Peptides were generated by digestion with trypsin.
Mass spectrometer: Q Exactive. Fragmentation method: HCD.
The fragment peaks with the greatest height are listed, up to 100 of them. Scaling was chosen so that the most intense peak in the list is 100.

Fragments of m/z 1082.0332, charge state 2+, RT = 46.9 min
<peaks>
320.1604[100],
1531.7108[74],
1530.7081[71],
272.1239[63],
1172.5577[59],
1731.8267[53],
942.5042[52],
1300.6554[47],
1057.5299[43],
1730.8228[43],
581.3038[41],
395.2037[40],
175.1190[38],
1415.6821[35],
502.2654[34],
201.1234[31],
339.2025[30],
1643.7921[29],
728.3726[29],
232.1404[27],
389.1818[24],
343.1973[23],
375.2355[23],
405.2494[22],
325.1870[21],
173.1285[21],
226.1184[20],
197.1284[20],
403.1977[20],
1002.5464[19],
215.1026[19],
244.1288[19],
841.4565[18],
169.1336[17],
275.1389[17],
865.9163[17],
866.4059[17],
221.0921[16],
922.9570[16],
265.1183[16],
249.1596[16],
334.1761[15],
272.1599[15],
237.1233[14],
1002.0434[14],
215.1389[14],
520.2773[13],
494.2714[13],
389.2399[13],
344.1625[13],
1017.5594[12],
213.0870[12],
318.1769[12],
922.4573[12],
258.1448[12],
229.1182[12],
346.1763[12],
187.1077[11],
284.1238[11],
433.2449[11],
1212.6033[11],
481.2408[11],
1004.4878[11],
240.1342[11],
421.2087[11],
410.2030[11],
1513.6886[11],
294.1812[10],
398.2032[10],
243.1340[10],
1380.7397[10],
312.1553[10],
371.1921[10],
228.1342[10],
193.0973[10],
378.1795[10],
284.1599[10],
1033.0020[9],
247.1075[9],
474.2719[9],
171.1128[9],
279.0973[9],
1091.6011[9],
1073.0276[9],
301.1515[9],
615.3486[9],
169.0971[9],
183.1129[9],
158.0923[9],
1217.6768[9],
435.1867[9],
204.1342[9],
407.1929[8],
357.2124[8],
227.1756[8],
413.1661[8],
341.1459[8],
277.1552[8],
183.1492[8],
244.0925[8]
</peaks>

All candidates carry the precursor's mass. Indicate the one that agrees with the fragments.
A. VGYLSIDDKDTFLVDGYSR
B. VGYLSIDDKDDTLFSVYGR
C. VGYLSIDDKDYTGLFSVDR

Answer: B, VGYLSIDDKDDTLFSVYGR.

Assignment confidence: 99%
Fragment annotation: 158.0923 y1-NH3+; 169.0971 int(SV-H2O); 173.1285 int(LS-CO); 175.1190 y1+; 183.1129 int(LS-H2O); 187.1077 int(SV); 193.0973 int(GY-CO); 197.1284 int(TL-H2O); 201.1234 int(LS); 215.1389 int(TL); 221.0921 int(GY); 229.1182 int(ID); 232.1404 y2+; 244.1288 int(DK); 249.1596 int(YL-CO); 277.1552 int(YL); 320.1604 b3+; 334.1761 int(GYL); 378.1795 y3-NH3+; 395.2037 y3+; 405.2494 a4+; 407.1929 int(SVYG); 421.2087 int(GYLS); 433.2449 b4+; 494.2714 y4+; 502.2654 b5-H2O+; 520.2773 b5+; 581.3038 y5+; 615.3486 b6-H2O+; 728.3726 y6+; 841.4565 y7+; 865.9163 y15++; 922.4573 y16++; 922.9570 y16++ isotope; 942.5042 y8+; 1057.5299 y9+; 1073.0276 precursor-H2O++; 1172.5577 y10+; 1300.6554 y11+; 1415.6821 y12+; 1513.6886 y13-NH3+; 1530.7081 y13+; 1531.7108 y13+ isotope; 1643.7921 y14+; 1730.8228 y15+; 1731.8267 y15+ isotope